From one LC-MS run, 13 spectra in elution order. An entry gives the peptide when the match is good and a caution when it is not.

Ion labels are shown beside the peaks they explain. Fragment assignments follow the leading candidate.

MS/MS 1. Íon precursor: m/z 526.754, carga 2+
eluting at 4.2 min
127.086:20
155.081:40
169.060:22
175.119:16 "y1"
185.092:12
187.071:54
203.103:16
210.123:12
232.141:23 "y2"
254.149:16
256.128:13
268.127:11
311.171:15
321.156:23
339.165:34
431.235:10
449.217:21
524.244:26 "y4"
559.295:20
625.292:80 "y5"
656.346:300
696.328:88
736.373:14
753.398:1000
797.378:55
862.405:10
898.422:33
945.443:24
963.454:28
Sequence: TGTAPTYEGR (prob. 65%); or TGTPATYEGR (prob. 5%)
Two adjacent residues could be the other way round.

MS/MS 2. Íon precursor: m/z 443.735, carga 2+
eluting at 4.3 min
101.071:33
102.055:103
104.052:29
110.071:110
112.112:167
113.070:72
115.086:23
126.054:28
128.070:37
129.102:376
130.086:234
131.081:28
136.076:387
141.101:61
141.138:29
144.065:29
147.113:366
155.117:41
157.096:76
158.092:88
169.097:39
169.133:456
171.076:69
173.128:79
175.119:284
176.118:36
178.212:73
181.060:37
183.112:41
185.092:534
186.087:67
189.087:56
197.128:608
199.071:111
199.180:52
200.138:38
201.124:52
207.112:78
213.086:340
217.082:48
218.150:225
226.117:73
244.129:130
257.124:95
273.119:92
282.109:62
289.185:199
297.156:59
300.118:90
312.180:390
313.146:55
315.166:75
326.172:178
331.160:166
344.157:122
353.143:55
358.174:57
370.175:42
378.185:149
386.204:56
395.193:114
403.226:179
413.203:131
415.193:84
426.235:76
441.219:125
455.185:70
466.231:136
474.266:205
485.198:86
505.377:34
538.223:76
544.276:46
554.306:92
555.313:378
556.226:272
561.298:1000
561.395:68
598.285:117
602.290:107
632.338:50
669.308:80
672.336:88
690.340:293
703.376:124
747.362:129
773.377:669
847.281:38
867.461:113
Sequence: unassigned

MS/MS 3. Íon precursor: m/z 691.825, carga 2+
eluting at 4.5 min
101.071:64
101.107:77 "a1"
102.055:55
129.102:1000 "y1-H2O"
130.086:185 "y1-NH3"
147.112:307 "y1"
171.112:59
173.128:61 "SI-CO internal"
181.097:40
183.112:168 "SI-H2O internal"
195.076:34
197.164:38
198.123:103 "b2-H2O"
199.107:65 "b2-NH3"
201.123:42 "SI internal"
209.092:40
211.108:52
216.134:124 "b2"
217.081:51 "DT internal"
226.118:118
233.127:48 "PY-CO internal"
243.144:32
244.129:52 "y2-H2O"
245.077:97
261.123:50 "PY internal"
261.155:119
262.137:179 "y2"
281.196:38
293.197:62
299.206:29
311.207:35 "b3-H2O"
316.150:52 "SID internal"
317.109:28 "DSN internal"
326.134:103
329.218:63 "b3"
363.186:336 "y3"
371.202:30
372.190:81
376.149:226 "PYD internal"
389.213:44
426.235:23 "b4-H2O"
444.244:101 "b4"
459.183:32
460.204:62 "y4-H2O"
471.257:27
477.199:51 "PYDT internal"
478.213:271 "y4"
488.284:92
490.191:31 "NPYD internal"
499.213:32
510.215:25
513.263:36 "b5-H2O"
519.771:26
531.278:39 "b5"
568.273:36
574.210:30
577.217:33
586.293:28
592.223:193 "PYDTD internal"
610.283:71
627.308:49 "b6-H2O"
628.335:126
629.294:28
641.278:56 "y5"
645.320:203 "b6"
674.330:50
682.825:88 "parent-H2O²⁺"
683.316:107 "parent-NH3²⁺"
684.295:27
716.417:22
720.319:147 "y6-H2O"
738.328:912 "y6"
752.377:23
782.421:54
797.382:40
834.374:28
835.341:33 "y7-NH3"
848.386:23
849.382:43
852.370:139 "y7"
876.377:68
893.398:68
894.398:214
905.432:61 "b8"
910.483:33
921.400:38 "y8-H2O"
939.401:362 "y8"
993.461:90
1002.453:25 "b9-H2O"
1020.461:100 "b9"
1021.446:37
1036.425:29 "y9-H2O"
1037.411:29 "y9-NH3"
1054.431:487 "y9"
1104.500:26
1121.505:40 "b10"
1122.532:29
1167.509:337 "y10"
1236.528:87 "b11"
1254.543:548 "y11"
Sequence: KSIDSNPYDTDK (prob. 99%)

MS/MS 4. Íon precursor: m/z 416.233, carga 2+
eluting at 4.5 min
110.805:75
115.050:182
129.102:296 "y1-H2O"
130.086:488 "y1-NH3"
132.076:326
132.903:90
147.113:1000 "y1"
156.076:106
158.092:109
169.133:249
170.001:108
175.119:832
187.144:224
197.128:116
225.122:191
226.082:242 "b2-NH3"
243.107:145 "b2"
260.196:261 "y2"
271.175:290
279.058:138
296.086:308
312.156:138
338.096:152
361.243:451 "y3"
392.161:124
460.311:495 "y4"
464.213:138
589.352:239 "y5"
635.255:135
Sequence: NQEVTIK (prob. 90%)

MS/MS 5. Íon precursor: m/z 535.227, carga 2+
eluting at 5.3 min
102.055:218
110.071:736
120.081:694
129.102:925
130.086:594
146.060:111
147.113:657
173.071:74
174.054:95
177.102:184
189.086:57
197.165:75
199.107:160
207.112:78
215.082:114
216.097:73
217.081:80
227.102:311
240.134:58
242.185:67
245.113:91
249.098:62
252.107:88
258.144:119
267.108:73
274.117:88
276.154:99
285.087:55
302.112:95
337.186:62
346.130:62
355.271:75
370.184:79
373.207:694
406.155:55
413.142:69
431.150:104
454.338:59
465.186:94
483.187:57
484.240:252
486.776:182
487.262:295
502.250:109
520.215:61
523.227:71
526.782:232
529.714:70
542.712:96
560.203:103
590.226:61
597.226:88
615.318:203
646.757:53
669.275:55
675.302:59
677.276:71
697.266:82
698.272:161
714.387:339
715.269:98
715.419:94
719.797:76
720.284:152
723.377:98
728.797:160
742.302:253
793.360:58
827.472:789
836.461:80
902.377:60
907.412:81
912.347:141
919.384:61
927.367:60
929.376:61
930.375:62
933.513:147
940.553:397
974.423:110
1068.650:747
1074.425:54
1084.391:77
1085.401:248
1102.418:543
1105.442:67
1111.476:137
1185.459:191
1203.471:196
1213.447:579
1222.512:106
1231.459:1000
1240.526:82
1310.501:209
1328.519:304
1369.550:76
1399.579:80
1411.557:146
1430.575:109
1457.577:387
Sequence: not identified

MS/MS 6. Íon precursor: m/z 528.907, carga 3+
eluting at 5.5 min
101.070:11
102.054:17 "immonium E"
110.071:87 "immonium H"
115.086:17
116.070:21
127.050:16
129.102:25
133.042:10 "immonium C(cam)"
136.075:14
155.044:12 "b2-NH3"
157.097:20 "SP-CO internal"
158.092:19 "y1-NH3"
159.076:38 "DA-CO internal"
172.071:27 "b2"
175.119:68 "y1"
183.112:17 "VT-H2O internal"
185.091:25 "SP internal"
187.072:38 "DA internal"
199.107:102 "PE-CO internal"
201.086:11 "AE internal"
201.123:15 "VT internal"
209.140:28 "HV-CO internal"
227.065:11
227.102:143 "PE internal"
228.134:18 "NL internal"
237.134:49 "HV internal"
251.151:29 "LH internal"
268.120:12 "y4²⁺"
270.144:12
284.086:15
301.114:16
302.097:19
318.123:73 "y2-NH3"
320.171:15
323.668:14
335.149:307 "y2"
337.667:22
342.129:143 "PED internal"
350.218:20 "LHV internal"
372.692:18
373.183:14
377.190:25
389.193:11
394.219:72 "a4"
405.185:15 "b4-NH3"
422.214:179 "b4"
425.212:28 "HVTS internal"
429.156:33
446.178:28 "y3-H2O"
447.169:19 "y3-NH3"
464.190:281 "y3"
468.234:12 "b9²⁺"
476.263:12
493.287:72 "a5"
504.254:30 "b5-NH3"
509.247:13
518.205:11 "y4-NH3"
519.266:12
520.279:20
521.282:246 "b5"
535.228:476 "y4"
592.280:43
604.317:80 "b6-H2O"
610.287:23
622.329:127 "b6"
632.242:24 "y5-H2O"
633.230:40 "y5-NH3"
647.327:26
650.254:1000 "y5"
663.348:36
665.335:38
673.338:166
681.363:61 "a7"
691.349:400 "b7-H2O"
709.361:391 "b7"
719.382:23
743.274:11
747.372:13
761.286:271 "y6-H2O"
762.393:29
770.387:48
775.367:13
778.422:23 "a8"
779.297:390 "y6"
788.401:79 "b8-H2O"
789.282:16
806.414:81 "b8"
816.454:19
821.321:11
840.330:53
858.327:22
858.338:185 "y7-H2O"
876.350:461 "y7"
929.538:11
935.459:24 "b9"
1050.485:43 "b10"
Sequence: GNLHVTSPEDAEC[Carbamidomethyl]R (prob. 99%)

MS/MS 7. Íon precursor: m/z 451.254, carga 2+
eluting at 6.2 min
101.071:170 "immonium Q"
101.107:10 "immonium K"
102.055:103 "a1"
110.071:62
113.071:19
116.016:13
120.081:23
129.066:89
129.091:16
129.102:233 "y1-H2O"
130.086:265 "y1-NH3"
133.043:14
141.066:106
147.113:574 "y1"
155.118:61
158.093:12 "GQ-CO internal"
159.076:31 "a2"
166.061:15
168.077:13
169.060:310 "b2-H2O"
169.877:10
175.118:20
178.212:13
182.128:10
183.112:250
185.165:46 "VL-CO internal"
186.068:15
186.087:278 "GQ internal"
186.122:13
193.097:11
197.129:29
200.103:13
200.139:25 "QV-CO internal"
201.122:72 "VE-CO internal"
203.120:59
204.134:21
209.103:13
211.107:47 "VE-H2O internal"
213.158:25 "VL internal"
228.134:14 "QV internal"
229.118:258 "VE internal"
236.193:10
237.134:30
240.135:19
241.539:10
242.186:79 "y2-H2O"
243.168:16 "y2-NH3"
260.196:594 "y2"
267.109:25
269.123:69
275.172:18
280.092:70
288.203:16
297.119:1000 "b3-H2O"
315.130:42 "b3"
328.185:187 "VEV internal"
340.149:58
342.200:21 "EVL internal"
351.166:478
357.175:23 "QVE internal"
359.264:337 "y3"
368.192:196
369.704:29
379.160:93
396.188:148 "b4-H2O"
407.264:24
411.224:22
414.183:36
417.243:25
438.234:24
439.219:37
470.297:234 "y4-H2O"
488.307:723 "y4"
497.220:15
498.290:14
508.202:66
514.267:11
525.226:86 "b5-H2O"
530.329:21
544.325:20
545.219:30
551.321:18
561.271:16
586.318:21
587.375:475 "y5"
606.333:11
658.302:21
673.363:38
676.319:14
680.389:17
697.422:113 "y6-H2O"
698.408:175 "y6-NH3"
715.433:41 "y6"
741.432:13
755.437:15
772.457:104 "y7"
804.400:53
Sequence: EGQVEVLK (prob. 99%)

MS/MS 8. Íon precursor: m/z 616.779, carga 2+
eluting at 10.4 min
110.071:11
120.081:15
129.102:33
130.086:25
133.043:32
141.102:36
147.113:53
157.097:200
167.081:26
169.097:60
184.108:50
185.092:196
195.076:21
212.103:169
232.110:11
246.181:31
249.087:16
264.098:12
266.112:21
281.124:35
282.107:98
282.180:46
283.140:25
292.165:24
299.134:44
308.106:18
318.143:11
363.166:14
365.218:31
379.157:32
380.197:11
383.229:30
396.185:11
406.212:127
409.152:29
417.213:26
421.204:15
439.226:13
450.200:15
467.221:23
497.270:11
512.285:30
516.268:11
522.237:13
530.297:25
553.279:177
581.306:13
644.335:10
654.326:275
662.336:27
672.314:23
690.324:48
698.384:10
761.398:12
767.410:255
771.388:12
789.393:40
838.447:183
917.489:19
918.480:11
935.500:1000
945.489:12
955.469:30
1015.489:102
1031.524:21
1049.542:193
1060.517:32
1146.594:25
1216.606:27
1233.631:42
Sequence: unidentified

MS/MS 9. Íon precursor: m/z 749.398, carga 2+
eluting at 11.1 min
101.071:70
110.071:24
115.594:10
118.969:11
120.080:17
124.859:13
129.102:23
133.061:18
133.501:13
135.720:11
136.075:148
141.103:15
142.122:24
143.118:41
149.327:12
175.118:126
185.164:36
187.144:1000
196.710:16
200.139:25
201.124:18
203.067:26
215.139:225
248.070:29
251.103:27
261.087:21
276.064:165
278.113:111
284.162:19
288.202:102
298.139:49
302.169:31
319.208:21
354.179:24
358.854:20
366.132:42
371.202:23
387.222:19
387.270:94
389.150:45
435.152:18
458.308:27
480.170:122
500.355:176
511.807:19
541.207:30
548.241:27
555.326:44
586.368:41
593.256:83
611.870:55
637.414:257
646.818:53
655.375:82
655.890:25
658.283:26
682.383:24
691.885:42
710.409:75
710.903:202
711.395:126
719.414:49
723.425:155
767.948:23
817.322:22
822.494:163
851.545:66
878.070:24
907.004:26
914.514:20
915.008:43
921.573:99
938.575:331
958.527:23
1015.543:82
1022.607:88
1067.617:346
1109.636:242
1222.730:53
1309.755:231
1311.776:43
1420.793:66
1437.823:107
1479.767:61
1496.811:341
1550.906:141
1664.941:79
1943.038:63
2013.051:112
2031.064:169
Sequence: no confident match

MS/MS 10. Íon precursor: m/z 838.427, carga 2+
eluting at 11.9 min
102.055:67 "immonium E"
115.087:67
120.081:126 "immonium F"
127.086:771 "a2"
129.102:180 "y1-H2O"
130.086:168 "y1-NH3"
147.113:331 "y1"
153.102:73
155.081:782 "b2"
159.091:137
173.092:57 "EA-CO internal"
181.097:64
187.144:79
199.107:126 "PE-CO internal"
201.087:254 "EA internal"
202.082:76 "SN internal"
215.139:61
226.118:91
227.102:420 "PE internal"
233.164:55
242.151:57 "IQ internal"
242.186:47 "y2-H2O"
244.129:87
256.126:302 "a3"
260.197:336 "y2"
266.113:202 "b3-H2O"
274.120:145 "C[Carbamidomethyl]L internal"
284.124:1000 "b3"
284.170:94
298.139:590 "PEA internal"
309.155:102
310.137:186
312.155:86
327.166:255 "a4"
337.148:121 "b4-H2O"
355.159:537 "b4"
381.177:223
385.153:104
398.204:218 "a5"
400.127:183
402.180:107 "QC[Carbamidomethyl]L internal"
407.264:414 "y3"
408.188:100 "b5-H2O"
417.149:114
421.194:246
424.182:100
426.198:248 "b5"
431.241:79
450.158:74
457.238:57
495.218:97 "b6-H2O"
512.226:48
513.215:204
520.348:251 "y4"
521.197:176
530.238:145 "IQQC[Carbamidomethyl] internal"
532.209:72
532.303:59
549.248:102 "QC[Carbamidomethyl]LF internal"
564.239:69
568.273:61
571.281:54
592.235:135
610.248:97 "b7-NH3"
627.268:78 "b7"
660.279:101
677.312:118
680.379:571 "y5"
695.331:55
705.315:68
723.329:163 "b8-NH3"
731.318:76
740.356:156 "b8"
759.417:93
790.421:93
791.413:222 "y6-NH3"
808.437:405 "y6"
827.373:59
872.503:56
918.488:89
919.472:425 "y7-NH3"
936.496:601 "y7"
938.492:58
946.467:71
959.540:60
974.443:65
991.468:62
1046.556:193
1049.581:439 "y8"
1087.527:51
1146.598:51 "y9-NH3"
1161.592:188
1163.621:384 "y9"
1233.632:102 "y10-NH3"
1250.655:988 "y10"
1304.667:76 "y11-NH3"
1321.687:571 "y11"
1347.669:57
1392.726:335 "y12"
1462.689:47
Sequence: GPEAASNIQQC[Carbamidomethyl]LFLK (prob. 99%)

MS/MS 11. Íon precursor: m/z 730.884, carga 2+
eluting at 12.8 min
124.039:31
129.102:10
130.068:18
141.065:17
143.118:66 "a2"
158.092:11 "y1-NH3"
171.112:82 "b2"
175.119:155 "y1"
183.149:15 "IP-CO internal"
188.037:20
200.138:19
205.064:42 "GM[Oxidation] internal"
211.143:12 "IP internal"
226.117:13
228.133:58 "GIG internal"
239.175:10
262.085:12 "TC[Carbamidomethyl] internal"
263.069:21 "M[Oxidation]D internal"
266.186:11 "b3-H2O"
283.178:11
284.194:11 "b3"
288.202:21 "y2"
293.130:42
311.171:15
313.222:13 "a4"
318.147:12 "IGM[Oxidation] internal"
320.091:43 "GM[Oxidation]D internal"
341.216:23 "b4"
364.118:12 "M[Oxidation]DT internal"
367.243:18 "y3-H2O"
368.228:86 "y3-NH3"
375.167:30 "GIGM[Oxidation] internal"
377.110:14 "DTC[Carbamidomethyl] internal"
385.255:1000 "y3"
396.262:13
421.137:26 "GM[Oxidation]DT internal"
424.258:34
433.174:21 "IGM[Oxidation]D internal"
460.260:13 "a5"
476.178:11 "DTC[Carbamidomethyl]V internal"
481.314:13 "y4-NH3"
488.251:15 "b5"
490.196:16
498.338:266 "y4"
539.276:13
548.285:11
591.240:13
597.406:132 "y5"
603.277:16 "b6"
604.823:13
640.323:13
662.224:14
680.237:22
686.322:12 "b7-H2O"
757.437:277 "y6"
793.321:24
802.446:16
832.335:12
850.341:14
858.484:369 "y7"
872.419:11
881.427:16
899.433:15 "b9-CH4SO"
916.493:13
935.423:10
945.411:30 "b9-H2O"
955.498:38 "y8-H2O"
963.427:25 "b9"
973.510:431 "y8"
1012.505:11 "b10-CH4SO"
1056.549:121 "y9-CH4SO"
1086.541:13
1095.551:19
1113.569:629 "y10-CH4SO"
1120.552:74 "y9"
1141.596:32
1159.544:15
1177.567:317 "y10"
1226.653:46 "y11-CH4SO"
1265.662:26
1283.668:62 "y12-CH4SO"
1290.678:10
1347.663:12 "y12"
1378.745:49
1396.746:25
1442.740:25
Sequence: LGIGM[Oxidation]DTC[Carbamidomethyl]VIPLR (prob. 99%)

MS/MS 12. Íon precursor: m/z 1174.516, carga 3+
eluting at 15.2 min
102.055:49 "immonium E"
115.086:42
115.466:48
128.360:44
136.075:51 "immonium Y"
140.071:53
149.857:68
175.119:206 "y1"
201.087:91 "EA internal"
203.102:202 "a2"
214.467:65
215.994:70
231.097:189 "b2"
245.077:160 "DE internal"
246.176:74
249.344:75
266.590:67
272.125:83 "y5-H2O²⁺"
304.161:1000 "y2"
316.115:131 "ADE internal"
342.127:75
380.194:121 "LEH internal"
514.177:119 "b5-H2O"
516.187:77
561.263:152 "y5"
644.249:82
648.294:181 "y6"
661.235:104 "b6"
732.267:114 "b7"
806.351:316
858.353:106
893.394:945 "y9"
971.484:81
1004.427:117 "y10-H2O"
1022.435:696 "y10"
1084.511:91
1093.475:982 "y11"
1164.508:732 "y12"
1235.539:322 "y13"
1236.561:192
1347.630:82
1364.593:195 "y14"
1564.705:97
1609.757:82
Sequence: TEGDEEAAAILEHLEYADEAEAAAESGTSAADER (prob. 90%)

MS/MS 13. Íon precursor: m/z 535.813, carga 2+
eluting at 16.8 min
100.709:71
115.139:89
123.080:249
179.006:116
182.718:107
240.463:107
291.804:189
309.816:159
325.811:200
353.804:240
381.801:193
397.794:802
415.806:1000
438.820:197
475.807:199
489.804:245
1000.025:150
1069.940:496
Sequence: no reliable match

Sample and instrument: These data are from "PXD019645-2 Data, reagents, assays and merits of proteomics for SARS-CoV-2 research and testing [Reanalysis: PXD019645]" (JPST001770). The proteins were cleaved with trypsin. The measurements were made on Orbitrap Fusion Lumos.